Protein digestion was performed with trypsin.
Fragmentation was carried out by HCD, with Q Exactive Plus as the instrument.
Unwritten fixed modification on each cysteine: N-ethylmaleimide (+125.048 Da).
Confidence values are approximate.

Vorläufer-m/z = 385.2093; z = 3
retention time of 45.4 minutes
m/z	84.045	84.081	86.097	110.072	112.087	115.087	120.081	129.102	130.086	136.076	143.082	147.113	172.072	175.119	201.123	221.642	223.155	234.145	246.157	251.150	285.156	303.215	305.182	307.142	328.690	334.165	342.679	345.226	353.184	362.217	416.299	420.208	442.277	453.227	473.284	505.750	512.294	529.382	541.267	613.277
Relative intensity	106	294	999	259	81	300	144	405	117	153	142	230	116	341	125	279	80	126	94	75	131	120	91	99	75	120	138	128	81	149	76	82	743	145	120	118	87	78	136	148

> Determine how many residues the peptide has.
Number of residues: 10.

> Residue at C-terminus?
Arginine, written R.

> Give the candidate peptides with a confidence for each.
LM(ox)HTNVPVAR
Confidence: 98%

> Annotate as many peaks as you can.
{"immonium L/I": 86.097, "immonium H": 110.072, "immonium R-NH3": 112.087, "y(1)": 175.119, "y(4)++": 221.642, "y(2)": 246.157, "b(5)++": 307.142, "y(3)": 345.226, "y(4)": 442.277, "b(5)": 613.277}

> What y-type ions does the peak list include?
y1, y2, y3 and y4.

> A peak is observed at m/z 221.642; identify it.
m/z 221.642 is y(4)++: the last 4 residues (PVAR), charge 2+.

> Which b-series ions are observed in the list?
b5.

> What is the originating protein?
Myoblast city, isoform B (mbc, A0A0B4K7Q6), residues 421 to 430; it is shared, with other genes numbering 1.